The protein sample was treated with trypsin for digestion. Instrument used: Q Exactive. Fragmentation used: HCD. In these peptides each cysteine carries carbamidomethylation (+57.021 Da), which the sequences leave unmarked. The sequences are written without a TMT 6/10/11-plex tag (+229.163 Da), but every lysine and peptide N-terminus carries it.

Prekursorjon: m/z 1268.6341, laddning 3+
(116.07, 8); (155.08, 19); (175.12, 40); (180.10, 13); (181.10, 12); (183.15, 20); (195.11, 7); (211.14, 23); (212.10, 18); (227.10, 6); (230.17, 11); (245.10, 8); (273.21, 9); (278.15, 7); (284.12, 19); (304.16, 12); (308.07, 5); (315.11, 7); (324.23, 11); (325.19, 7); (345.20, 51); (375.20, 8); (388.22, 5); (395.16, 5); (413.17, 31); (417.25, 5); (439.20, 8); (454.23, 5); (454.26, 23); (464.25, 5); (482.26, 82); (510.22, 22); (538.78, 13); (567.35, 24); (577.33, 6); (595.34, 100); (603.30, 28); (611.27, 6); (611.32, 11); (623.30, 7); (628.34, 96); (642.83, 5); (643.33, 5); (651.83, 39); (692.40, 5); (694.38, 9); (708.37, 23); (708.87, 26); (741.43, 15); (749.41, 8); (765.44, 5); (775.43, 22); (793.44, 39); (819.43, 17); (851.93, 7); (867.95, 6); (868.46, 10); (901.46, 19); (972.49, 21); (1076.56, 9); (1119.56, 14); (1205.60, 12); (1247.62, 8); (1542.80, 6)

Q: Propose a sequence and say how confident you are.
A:
- DHLPTPGEEPLILM[Oxidation]CGPPPM[Oxidation]IQFACLPNLER [confident]

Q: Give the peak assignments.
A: [(175.12, "y1"), (304.16, "y2"), (417.25, "y3"), (628.34, "y5"), (741.43, "y6"), (901.46, "y7"), (972.49, "y8"), (1119.56, "y9"), (1247.62, "y10"), (345.20, "b1"), (482.26, "b2"), (595.34, "b3"), (692.40, "b4"), (793.44, "b5"), (1076.56, "b8"), (538.78, "b8(2+)"), (1205.60, "b9"), (603.30, "b9(2+)"), (651.83, "b10(2+)"), (708.37, "b11(2+)"), (611.32, "y5-NH3"), (464.25, "b2-H2O"), (577.33, "b3-H2O"), (775.43, "b5-H2O"), (388.22, "b5-H2O(2+)"), (642.83, "b10-H2O(2+)"), (454.26, "a2"), (567.35, "a3"), (155.08, "PG internal"), (183.15, "LP-CO internal"), (195.11, "PP internal"), (211.14, "LP internal"), (212.10, "PN internal"), (227.10, "EP internal"), (245.10, "PM[Oxidation] internal"), (284.12, "PGE internal"), (308.07, "M[Oxidation]C internal"), (315.11, "CGP internal"), (324.23, "PLI internal"), (325.19, "LPN internal"), (413.17, "PGEE internal"), (439.20, "PPPM[Oxidation] internal"), (454.23, "PNLE internal"), (510.22, "PGEEP internal"), (611.27, "PTPGEE internal"), (623.30, "PGEEPL internal"), (230.17, "intact tag"), (643.33, "b10-H2O(2+)+i"), (708.87, "b11(2+)+i")]

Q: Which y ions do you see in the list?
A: y1, y2, y3, y5, y6, y7, y8, y9 and y10.

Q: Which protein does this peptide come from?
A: NADH-cytochrome b5 reductase 3 (Cyb5r3, Q9DCN2), residues 260 to 290.

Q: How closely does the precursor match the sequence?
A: From the calculated m/z, 1268.6325, an error of +1.2 ppm follows.

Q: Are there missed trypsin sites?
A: Missed cleavages: none.